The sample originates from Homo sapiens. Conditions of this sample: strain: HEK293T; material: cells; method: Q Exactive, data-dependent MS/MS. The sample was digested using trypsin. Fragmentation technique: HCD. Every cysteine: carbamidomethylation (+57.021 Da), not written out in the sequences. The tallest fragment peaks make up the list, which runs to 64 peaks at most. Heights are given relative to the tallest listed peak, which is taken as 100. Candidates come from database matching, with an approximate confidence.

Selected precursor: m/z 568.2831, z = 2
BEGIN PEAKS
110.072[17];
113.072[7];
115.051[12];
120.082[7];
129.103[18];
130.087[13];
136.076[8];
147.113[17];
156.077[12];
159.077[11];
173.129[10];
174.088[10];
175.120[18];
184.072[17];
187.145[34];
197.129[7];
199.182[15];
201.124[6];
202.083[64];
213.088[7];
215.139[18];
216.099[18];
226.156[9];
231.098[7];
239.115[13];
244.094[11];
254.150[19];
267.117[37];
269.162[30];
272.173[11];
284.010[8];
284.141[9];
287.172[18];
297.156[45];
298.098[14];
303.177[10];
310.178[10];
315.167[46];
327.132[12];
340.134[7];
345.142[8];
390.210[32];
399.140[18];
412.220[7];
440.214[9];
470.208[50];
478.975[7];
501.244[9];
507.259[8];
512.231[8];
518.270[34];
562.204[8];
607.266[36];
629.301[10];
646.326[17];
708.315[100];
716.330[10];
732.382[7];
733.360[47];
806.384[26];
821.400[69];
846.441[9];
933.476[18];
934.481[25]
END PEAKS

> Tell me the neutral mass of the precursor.
From (m/z − 1.00728) × 2 we get 1134.552 Da.

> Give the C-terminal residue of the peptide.
K = lysine.

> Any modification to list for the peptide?
Yes, carbamylation on the N-terminus.

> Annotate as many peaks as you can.
ion	m/z
y1 +K	147.113
y2 +Y	310.178
y3 +C	470.208
y4 +H	607.266
y5 +T	708.315
y6 +I	821.400
y7 +L	934.481
y8 2+ +T	518.270
b2 +(+43.01)-GT	202.083
b3 +L	315.167
y1-H2O	129.103
y1-NH3	130.087
b2-H2O	184.072
b3-H2O	297.156
a2	174.088
a3	287.172
int TL-CO	187.145
int TL-H2O	197.129
int TL	215.139
int TH	239.115
int HC	298.098
int ITHC	512.231
immonium H	110.072
immonium Y	136.076

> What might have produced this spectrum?
(+43.01)-GTLITHCYK (near certain)

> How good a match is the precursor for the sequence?
The calculated m/z comes out at 568.2819, for an error of +2.2 ppm.

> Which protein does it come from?
HEAT repeat-containing protein 1 (HEATR1, Q9H583), residues 176 to 184.

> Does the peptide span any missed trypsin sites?
The peptide contains none.